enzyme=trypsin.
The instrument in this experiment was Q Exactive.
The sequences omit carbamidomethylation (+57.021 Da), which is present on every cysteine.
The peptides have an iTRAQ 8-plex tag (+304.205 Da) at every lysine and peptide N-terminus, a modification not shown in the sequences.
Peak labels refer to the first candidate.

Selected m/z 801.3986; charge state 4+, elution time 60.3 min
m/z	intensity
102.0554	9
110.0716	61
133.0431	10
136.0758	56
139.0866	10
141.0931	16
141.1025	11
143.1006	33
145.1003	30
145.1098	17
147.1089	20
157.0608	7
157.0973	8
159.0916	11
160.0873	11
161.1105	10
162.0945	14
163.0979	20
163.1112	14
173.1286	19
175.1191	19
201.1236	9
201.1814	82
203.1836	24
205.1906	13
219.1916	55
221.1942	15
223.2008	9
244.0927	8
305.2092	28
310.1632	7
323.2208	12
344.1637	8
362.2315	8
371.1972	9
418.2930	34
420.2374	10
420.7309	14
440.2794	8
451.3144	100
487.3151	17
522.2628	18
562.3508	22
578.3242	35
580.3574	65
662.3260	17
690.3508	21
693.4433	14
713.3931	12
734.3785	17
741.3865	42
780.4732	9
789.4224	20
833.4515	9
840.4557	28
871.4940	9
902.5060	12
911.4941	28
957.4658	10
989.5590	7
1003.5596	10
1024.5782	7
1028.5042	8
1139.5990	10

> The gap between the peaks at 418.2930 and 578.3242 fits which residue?
The difference is 160.0312, which corresponds to cysteine (C) with carbamidomethylation, residue mass 160.0306.

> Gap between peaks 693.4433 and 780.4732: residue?
Between the peaks lies a gap of 87.0299, matching serine (S), for which the residue mass is 87.0320.

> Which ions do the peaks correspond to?
451.3144 y1 +K, 580.3574 y2 +E, 693.4433 y3 +L, 780.4732 y4 +S, 418.2930 b1 +L, 578.3242 b2 +C, 741.3865 b3 +Y, 840.4557 b4 +V, 911.4941 b5 +A, 1024.5782 b6 +L, 1139.5990 b7 +D, 562.3508 y2-H2O, 713.3931 a3, 102.0554 imm. E, 133.0431 imm. C(cam), 136.0758 imm. Y, 305.2092 tag ion

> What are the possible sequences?
LCYVALDFEQEM[+15.9949]ATVASSSSLEK, probability 90%

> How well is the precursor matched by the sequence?
Calc. m/z 801.4081, error -11.9 ppm.

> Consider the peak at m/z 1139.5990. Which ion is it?
m/z 1139.5990: b7, the first 7 residues (LCYVALD), charge 1+.

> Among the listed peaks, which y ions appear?
y1, y2, y3 and y4.